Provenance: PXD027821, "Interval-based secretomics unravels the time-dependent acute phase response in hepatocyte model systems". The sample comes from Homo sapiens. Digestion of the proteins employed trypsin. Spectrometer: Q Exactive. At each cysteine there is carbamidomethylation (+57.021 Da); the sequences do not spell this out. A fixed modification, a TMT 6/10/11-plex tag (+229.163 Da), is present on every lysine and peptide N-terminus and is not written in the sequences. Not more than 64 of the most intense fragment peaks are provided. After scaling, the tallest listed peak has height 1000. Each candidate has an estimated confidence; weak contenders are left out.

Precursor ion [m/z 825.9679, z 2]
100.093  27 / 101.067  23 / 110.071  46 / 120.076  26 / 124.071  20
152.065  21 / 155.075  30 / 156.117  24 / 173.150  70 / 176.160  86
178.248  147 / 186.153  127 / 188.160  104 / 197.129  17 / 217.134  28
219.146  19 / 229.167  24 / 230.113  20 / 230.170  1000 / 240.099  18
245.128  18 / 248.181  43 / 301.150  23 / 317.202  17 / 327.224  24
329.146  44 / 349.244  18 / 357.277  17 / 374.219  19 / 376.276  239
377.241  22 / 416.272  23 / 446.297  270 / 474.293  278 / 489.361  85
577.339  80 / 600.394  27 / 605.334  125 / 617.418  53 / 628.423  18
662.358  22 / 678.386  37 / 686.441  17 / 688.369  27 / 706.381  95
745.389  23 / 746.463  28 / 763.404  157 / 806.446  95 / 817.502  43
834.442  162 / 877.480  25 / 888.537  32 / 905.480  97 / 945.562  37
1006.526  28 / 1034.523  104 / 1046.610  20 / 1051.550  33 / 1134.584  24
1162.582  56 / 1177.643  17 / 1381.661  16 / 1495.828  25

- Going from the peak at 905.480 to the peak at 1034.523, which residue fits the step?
  That is a gap of 129.043, so it matches glutamate (E) (residue mass 129.043).

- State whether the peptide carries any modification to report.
  No.

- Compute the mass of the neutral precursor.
  Neutral mass: 1649.921 Da; formula: (m/z − 1.00728) × 2.

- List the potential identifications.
  PFMTGAAEQIK (confidence 0.99)

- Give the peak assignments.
  230.113,TGA internal
230.170,cleaved tag
301.150,TGAA internal
327.224,b1
329.146,AEQ internal
376.276,y1
446.297,a2
474.293,b2
489.361,y2
577.339,a3
600.394,y3-NH3
605.334,b3
617.418,y3
678.386,a4
688.369,b4-H2O
706.381,b4
745.389,b5-H2O
746.463,y4
763.404,b5
806.446,a6
817.502,y5
834.442,b6
877.480,a7
888.537,y6
905.480,b7
945.562,y7
1006.526,a8
1034.523,b8
1046.610,y8
1134.584,a9
1162.582,b9
1177.643,y9

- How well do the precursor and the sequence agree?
  Taking 825.9681 as the calculated m/z, the error equals -0.2 ppm.

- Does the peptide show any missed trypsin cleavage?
  No missed cleavages.

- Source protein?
  Translationally-controlled tumor protein (TPT1, P13693), residues 113 to 123 (not unique: other genes encoding it, 1).